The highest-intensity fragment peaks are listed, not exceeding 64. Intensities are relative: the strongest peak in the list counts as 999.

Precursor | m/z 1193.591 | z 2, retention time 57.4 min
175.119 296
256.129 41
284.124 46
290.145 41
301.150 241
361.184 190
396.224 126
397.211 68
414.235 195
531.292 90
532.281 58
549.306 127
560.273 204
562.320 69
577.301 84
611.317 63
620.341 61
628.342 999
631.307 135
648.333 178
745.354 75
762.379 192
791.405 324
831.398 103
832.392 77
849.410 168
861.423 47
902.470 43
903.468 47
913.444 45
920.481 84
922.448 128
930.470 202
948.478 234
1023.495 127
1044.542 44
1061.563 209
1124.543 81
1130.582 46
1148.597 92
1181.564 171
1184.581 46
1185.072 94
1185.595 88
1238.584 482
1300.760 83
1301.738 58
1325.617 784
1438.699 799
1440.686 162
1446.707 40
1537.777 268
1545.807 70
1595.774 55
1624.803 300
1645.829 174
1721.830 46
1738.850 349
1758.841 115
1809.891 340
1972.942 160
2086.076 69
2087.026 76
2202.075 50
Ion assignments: 175.119 y1; 290.145 y2; 361.184 y3; 531.292 y5; 628.342 y6; 791.405 y7; 922.448 y8; 1023.495 y9; 1124.543 y10; 1181.564 y11; 1238.584 y12; 1325.617 y13; 1438.699 y14; 1537.777 y15; 1624.803 y16; 1738.850 y17; 1809.891 y18; 1972.942 y19; 301.150 b2; 414.235 b3; 577.301 b4; 648.333 b5; 762.379 b6; 849.410 b7; 948.478 b8; 1061.563 b9; 1148.597 b10; 1595.774 b15; 1758.841 b16; 611.317 y6-NH3; 1721.830 y17-NH3; 284.124 b2-NH3; 396.224 b3-H2O; 397.211 b3-NH3; 560.273 b4-NH3; 631.307 b5-NH3; 745.354 b6-NH3; 831.398 b7-H2O; 832.392 b7-NH3; 930.470 b8-H2O; 1044.542 b9-NH3; 1130.582 b10-H2O; 549.306 a4; 620.341 a5; 920.481 a8; 1184.581 precursor-H2O 2+; 1185.072 precursor-NH3 2+
Assignment: [Carbamidomethyl]-KDLYANSVLSGGTTMYPGIADR, probability 70%

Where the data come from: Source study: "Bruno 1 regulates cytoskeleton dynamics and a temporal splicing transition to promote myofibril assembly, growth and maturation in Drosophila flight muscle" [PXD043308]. Sample organism: Drosophila melanogaster. Dissected flight muscle (30 flies per sample) processed with iST kit (trypsin); peptides separated on 25 cm C18 nanoLC column, 100 min gradient; Q Exactive HF, data-dependent top-10 acquisition, label-free. Sample conditions: material: flight muscle. The proteins were cleaved with trypsin. Spectra were acquired by HCD fragmentation; the instrument was Q Exactive HF.